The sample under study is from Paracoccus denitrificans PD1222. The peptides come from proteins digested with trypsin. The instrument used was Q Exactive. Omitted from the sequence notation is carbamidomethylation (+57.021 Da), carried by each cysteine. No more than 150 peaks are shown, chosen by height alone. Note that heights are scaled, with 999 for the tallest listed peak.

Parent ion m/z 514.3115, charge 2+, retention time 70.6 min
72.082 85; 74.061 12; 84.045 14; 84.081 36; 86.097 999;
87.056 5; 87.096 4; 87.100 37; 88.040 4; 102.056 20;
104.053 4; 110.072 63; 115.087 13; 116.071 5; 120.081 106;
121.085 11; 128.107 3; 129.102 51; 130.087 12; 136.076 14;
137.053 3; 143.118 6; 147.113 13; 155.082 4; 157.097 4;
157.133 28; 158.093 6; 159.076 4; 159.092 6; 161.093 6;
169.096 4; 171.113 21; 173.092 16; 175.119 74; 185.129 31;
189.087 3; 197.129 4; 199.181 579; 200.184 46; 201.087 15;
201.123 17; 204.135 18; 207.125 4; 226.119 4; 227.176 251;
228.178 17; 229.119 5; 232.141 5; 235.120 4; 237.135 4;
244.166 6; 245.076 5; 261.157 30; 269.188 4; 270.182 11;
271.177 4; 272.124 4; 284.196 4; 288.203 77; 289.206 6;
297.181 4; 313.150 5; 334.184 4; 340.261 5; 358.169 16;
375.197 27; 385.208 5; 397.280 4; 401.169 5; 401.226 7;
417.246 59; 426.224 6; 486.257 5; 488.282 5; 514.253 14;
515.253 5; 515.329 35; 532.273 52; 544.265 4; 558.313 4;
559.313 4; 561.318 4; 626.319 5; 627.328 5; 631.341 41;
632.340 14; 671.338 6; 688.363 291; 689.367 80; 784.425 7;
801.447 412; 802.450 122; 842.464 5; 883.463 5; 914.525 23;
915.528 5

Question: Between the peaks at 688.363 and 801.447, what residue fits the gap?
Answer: Gap of 113.084 observed, consistent with residue mass 113.084 for leucine or isoleucine (L/I).

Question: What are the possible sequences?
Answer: LIIGVDEIR
Reliability: secure

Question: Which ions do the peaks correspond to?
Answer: y1 = 175.119, y2 = 288.203, y3 = 417.246, y4 = 532.273, y5 = 631.341, y6 = 688.363, y7 = 801.447, y7^2 = 401.226, y8 = 914.525, b2 = 227.176, b3 = 340.261, b4 = 397.280, y1-NH3 = 158.093, y2-NH3 = 271.177, y6-NH3 = 671.338, y7-NH3 = 784.425, a2 = 199.181, internal-GV-CO = 129.102, internal-IG-CO = 143.118, internal-GV = 157.097, internal-IG = 171.113, internal-DE = 245.076, internal-IGV = 270.182, internal-GVD = 272.124, internal-IIG = 284.196, internal-IGVD = 385.208, internal-GVDE = 401.169, imm. V = 72.082, imm. E-H2O = 84.045, imm. L/I = 86.097, imm. D = 88.040, imm. E = 102.056, imm. L/I M+1 = 87.100, a2 M+1 = 200.184, b2 M+1 = 228.178, y2 M+1 = 289.206, y5 M+1 = 632.340, y6 M+1 = 689.367, y7 M+1 = 802.450, y8 M+1 = 915.528
Likely interfering peptide: LAETEKYPHVTFFLNGGK, charge 4, m/z 513.52; its peaks: y1 = 147.113, b2 = 185.129, y2 = 204.135, y3 = 261.157, y4 = 375.197, y5 = 488.282, b5 = 544.265, y8 = 883.463